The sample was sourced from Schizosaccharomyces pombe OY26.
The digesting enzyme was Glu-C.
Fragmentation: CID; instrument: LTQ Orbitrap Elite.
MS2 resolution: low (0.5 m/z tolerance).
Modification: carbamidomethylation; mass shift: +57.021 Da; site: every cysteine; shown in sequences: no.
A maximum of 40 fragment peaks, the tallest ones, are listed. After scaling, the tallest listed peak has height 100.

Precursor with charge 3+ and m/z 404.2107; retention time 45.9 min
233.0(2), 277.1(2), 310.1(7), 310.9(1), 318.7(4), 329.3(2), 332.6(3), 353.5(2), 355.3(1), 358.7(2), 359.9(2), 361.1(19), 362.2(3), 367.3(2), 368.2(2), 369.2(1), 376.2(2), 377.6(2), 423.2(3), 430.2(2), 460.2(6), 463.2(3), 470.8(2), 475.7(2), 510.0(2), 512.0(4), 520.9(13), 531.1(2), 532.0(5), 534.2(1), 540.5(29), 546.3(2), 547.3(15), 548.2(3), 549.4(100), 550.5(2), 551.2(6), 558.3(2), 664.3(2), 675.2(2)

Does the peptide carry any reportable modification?
No reportable modification.

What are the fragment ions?
332.6 is b6++ | 361.1 is y3 | 362.2 is y3 isotope | 376.2 is b7++ | 423.2 is b4 | 460.2 is y4 | 463.2 is y8++ | 520.9 is y9++ | 540.5 is y10-H2O++ | 547.3 is y5 | 548.2 is y5 isotope | 549.4 is y10++

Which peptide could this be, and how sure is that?
IGDHLQSVGRE
Confidence: 0.99
Could also be: n/a

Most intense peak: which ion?
The peak at m/z 549.4 is y10++: the last 10 residues (GDHLQSVGRE), charge 2+.